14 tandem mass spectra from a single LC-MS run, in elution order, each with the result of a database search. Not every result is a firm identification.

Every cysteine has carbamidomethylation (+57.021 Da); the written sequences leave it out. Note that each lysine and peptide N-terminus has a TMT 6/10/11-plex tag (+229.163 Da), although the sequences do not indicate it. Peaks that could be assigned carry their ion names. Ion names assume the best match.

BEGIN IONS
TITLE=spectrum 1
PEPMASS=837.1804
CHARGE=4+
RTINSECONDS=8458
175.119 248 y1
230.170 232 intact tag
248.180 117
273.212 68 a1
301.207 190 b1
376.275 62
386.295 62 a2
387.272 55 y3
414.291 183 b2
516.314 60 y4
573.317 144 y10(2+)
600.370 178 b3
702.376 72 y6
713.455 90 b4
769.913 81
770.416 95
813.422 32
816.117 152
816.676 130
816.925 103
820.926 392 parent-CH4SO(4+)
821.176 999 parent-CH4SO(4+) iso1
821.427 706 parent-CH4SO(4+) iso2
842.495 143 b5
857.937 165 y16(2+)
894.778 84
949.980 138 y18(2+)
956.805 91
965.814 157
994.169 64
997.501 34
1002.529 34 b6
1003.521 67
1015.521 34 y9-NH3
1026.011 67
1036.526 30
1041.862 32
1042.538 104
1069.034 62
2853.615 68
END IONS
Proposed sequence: AIWIECLPSM(ox)PSPAGSQELSSRGEEIVR picked at isotope +1
How sure: likely, 75%
Lower-ranked matches: AIWIECLP(ox)SMPSPAGSQELSSRGEEIVR picked at isotope +1 - long shot, 10%
The doubt is over which residue is modified.
From protein: Zinc finger protein 185 (ZNF185, O15231); Taxon: Homo sapiens

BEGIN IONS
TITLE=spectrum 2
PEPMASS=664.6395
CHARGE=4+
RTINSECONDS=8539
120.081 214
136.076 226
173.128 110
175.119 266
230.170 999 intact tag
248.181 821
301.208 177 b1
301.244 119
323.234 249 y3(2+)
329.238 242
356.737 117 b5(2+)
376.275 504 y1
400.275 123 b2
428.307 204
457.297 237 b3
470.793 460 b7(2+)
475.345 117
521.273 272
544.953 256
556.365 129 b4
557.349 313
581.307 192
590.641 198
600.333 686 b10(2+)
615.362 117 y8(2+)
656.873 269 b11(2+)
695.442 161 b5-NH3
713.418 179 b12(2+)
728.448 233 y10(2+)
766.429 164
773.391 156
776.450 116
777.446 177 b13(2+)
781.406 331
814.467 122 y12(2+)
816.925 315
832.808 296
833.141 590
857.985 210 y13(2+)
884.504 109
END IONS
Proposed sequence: AVGVRLDSGDLLQQAQEIRK picked at isotope +1
How sure: near certain, 99%
Modified residues: only the fixed ones; Elemental formula: C109[13C]8H202N32[15N]2O35; From protein: Nicotinate phosphoribosyltransferase (NAPRT, Q6XQN6); Taxon: Homo sapiens

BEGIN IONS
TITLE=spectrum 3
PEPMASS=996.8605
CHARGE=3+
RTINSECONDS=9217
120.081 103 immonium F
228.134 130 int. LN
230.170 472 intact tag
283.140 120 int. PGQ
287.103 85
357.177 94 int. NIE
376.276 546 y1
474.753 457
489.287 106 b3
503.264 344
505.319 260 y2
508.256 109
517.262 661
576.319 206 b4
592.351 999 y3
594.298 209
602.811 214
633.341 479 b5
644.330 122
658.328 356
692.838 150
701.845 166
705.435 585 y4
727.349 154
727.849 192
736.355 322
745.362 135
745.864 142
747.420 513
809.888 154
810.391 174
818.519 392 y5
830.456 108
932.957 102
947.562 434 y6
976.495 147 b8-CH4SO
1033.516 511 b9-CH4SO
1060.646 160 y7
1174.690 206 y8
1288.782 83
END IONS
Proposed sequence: GTTSGPM(ox)YGPGQSSFLNIELISEK picked at isotope +1
How sure: toss-up, 55%
Lower-ranked matches: GTTSGPMYGP(ox)GQSSFLNIELISEK picked at isotope +1 - long shot, 30%; anything else - long shot, 15%
The doubt is over which residue is modified.
From protein: Dihydropyrimidine dehydrogenase [NADP(+)] (DPYD, Q12882); Taxon: Homo sapiens

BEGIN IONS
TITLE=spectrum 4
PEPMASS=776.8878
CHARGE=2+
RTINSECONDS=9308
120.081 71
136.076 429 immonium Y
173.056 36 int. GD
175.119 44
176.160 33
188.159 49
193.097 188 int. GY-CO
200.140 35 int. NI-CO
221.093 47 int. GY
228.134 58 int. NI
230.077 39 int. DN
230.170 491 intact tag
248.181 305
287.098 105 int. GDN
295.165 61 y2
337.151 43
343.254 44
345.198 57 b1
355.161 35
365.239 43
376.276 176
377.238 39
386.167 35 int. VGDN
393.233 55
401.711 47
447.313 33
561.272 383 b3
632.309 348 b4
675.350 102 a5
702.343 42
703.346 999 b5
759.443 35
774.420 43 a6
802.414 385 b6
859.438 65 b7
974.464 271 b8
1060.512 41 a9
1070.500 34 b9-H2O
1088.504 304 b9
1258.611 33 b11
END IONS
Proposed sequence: DTDAAVGDNIGYI
How sure: near certain, 99%
Modified residues: only the fixed ones; Elemental formula: C64[13C]4H106N15[15N]O25; From protein: Actin-related protein 2/3 complex subunit 2 (ARPC2, O15144); Taxon: Homo sapiens

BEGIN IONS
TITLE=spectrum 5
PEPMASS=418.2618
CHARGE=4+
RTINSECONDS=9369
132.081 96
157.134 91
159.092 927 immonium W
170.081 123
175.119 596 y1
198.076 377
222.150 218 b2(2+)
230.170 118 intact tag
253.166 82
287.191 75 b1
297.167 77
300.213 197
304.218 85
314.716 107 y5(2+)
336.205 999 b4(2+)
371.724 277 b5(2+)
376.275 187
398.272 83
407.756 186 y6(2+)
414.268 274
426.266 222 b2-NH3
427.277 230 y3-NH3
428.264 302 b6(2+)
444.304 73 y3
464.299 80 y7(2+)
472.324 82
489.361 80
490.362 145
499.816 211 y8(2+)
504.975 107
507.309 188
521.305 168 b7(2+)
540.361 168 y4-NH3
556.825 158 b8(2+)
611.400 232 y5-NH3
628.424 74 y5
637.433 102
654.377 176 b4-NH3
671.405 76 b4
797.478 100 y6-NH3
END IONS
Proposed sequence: GRLDALWALLRR picked at isotope +1
How sure: near certain, 99%
Modified residues: only the fixed ones; Elemental formula: C73[13C]4H130N23[15N]O17; From protein: Anthrax toxin receptor 2 (ANTXR2, P58335); Taxon: Homo sapiens

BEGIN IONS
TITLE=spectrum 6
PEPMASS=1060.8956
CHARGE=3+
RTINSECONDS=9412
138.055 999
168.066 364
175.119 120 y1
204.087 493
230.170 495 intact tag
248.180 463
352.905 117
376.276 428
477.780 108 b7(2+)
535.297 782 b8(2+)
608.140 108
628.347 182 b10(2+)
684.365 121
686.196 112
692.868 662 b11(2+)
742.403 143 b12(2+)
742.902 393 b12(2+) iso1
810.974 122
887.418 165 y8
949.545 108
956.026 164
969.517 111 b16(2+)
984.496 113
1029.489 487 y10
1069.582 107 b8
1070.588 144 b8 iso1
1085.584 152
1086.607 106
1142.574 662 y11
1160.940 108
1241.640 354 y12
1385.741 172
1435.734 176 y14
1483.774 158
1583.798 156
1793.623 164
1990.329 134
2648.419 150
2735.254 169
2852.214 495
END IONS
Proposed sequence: RATVAPEDVSEVIFGHVLAAGCGQNPVR picked at isotope +2
How sure: very likely, 90%
Modified residues: only the fixed ones; Elemental formula: C135[13C]4H225N40[15N]O42S; From protein: Acetyl-CoA acetyltransferase, cytosolic (ACAT2, Q9BWD1); Taxon: Homo sapiens

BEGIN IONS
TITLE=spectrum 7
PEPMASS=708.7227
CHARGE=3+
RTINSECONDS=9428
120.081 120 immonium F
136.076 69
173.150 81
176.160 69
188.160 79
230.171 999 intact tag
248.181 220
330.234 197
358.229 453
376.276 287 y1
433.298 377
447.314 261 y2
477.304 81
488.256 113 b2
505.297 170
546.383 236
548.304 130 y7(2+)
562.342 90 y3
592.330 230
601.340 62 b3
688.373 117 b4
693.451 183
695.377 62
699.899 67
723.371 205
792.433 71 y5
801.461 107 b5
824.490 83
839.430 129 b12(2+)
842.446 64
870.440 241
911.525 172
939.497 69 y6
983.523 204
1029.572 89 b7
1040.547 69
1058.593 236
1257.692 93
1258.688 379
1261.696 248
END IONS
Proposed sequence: EQ(deam)LSLLDRFTEDAK
How sure: near certain, 98%
Modified residues: deamidation on Q2; Elemental formula: C88[13C]8H156N20[15N]2O31; From protein: Alpha-1-antichymotrypsin (SERPINA3, P01011); Taxon: Homo sapiens

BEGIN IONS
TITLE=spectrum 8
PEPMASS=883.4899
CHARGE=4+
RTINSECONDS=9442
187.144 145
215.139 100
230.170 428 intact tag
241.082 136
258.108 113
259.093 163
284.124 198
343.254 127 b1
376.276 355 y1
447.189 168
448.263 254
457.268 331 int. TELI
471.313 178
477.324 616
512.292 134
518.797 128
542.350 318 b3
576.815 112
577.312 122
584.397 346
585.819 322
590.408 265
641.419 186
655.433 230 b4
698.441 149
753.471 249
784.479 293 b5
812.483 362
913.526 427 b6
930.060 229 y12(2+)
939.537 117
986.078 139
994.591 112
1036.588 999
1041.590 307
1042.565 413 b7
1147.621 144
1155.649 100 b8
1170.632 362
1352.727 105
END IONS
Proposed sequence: IAQLEEELEEEQGNTELINDRLKK picked at isotope +2
How sure: very likely, 85%
Lower-ranked matches: anything else - long shot, 15%
Modified residues: only the fixed ones; Elemental formula: C144[13C]12H261N36[15N]3O52; From protein: Myosin-9 (MYH9, P35579); Taxon: Homo sapiens

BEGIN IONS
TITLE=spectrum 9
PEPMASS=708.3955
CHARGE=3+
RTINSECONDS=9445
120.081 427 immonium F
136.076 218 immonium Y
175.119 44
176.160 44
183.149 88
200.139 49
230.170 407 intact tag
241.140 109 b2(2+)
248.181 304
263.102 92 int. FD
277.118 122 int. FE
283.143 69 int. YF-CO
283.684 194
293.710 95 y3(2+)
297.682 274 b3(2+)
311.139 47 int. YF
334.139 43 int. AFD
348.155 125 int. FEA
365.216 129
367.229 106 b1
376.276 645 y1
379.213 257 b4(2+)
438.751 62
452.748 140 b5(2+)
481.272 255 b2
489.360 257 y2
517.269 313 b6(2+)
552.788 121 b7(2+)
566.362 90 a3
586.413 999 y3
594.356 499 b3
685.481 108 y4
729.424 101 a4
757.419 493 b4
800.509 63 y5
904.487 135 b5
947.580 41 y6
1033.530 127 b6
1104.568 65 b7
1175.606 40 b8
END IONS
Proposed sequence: HNLYFEAAFDVPLK picked at isotope +1
How sure: near certain, 99%
Modified residues: only the fixed ones; Elemental formula: C96[13C]8H154N20[15N]2O25; From protein: Biotinidase (BTD, P43251); Taxon: Homo sapiens

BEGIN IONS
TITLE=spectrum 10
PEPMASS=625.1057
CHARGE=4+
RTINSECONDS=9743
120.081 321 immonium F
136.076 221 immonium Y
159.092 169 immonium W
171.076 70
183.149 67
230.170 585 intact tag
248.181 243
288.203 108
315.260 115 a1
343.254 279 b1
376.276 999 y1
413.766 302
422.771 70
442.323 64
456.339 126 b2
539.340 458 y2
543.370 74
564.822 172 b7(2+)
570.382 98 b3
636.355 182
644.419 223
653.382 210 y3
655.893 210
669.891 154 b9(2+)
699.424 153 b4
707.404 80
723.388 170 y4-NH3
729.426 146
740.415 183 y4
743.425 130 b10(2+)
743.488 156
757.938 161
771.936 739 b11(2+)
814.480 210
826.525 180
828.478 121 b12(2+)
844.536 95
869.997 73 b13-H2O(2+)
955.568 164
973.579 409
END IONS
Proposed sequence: LINEWSRPIFGLTSNYK picked at isotope +1
How sure: near certain, 99%
Modified residues: only the fixed ones; Elemental formula: C111[13C]8H184N26[15N]2O30; From protein: Protein IWS1 homolog (IWS1, Q96ST2); Taxon: Homo sapiens

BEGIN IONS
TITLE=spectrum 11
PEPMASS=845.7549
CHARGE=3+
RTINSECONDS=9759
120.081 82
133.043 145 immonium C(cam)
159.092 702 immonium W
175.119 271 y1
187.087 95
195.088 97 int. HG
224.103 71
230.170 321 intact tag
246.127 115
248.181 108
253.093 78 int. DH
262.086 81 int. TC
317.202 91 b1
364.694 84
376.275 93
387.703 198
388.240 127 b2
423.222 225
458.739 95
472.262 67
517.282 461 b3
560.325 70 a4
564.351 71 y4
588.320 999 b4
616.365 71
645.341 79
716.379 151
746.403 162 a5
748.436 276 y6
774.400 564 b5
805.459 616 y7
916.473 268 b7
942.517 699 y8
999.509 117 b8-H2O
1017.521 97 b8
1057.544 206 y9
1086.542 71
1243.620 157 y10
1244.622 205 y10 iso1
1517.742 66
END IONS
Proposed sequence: SAEAWAATCIWDHGPSYLLR picked at isotope +2
How sure: near certain, 99%
Modified residues: only the fixed ones; Elemental formula: C112[13C]4H170N29[15N]O32S; From protein: Peptidase inhibitor 15 (PI15, O43692); Taxon: Homo sapiens

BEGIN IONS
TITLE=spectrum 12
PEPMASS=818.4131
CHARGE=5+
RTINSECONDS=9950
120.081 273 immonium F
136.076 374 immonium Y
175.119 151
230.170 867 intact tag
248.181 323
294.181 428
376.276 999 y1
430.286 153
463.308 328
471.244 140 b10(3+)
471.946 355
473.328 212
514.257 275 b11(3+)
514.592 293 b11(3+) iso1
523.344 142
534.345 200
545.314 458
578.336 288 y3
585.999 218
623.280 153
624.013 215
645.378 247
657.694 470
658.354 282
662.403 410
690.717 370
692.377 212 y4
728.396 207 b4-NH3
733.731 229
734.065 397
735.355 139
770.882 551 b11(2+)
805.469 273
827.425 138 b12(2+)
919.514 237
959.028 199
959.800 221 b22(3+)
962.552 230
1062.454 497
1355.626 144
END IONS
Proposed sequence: RDPFIGEHTEEILEEFGFSREEIYQ(deam)LNSDK picked at isotope +1
How sure: toss-up, 45%
Lower-ranked matches: RDPFIGEHTEEILEEFGFSREEIYQLNSDK picked at isotope +2 - toss-up, 40%
A deamidated peptide is hard to tell from a heavier isotope of the unmodified one.
From protein: Alpha-methylacyl-CoA racemase (AMACR, Q9UHK6); Taxon: Homo sapiens

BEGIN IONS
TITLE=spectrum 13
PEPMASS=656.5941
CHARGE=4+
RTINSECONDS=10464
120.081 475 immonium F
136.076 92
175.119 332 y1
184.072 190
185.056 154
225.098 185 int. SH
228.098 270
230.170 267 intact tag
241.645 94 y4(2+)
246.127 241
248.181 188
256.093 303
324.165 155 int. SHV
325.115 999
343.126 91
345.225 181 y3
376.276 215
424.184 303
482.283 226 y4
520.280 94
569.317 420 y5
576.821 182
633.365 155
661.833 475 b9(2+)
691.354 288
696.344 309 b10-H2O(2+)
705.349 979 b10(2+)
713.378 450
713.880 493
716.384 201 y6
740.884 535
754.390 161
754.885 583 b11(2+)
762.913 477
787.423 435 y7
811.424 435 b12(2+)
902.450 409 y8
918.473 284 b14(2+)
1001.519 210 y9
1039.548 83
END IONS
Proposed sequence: GPEFTREFESVLVDAFSHVAR picked at isotope +1
How sure: near certain, 99%
Modified residues: only the fixed ones; Elemental formula: C116[13C]4H181N30[15N]O35; From protein: Regulation of nuclear pre-mRNA domain-containing protein 1B (RPRD1B, Q9NQG5); Taxon: Homo sapiens

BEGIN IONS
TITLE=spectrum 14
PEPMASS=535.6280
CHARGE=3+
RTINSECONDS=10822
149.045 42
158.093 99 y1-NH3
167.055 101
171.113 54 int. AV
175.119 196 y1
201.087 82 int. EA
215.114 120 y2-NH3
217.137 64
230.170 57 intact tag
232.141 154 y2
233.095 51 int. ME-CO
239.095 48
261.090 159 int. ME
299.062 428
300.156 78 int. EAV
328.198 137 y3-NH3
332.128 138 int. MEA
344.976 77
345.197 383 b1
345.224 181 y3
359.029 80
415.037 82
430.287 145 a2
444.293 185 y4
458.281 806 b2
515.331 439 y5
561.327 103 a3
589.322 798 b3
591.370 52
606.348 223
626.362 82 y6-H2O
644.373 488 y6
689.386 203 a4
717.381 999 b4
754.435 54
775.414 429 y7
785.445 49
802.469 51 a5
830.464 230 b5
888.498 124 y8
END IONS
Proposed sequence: DLMQIMEAVLGR
How sure: near certain, 99%
Modified residues: only the fixed ones; Elemental formula: C66[13C]4H122N17[15N]O20S2; From protein: Villin-like protein (VILL, O15195); Taxon: Homo sapiens

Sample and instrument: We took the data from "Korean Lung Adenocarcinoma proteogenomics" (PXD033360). The origin of the sample is Homo sapiens. The sample: material: lung tissue; clinical group: never-smoker lung adenocarcinoma without EGFR or ALK alteration; extract: tryptic peptides, high-pH reversed-phase fraction, global proteome; fraction: 6. The protein sample was treated with trypsin for digestion. The measurements used Q Exactive as the mass spectrometer and HCD for fragmentation.